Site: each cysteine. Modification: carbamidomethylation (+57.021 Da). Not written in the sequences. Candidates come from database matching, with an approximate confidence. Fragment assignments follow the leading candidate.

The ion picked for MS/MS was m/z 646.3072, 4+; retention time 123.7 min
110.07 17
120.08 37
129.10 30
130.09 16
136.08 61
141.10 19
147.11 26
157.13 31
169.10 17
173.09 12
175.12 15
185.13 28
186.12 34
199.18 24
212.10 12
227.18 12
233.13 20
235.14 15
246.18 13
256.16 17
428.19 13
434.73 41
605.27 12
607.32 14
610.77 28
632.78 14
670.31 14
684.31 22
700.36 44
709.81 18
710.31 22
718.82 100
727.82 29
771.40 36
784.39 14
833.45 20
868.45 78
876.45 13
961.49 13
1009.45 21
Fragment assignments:
immonium H 110.07
immonium F 120.08
y1-18 129.10
y1-17 130.09
immonium Y 136.08
int(PA-28) 141.10
y1 147.11
int(PA) 169.10
b2 173.09
b3-18 212.10
y2 246.18
y8^2 434.73
b11^2 610.77
b12^2 684.31
y6 700.36
b13-18^2 718.82
b13^2 727.82
y7 771.40
y8 868.45
b9 1009.45
ID: ATGQEHFHTPNFSPYPAGFSYVK (strong)
Modifications: none
Elemental formula: C121H164N30O34
Calculated monoisotopic mass: 2581.2026 Da
Error: -1.1 ppm
Bond coverage: 10 of 22

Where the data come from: Metaproteogenomic study of filamentous chemosynthetic microbial biofilms at a shallow-water CO2/H2S gas vent, comparing a young biofilm (grown 4 days on glass slides) with an established filament community on rocks. One sample of each stage was analysed by label-free metaproteomics, with metagenomes used for protein identification. Sample conditions: organism: microbial mat metagenome (Epsilon- and Gammaproteobacteria); material: filamentous microbial biofilm; setting: shallow-water marine gas vent, about 3 m depth; extract: total protein, Laemmli buffer and urea, in-gel trypsin digest; method: label-free nanoLC-MS/MS, C18, Q Exactive HF, data-dependent acquisition. Enzymatic digestion was performed using trypsin.